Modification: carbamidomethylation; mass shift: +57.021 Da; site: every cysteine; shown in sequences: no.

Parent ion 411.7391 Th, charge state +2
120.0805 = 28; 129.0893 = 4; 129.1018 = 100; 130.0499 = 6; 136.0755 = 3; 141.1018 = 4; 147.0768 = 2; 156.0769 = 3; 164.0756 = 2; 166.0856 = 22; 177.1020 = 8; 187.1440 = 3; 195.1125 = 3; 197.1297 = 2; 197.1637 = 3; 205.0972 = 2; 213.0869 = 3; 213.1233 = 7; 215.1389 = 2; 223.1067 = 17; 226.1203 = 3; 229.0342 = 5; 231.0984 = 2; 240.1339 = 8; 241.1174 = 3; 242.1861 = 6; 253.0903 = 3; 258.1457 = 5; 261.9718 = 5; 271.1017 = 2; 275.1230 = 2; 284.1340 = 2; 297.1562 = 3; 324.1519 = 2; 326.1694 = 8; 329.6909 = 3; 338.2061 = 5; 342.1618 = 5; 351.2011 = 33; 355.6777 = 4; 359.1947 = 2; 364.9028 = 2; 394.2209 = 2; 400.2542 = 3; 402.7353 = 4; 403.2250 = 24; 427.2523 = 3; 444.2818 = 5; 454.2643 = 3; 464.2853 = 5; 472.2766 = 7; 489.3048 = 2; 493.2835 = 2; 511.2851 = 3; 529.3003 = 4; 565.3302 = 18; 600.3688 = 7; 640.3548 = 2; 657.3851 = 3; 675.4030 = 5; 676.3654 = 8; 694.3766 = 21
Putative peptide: KETIKGF - secure, 98%
PTMs: none
Chemical formula: C38H63N9O11
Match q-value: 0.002
Precursor neutral mass: 821.464 Da
Fragment matches: 120.0805 (immonium F); 166.0856 (y1); 187.1440 (int TI-CO); 197.1297 (int TI-H2O); 205.0972 (y2-H2O); 213.0869 (int ET-H2O); 215.1389 (int TI); 223.1067 (y2); 231.0984 (int ET); 240.1339 (b2-H2O); 241.1174 (b2-NH3); 242.1861 (int IK); 258.1457 (b2); 342.1618 (b3-NH3); 351.2011 (y3); 359.1947 (b3); 400.2542 (int TIKG); 402.7353 (parent-H2O²⁺); 403.2250 (parent-NH3²⁺); 444.2818 (a4); 454.2643 (b4-H2O); 464.2853 (y4); 472.2766 (b4); 565.3302 (y5); 600.3688 (b5); 640.3548 (b6-NH3); 657.3851 (b6); 676.3654 (y6-H2O); 694.3766 (y6)

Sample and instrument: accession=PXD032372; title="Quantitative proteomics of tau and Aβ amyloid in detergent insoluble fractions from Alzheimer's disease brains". Taxonomy: Homo sapiens. The sample: material: frontal cortex; clinical group: Alzheimer's disease. The sample was digested using Lys-N. Fragment spectra were generated by HCD and measured on Orbitrap Eclipse.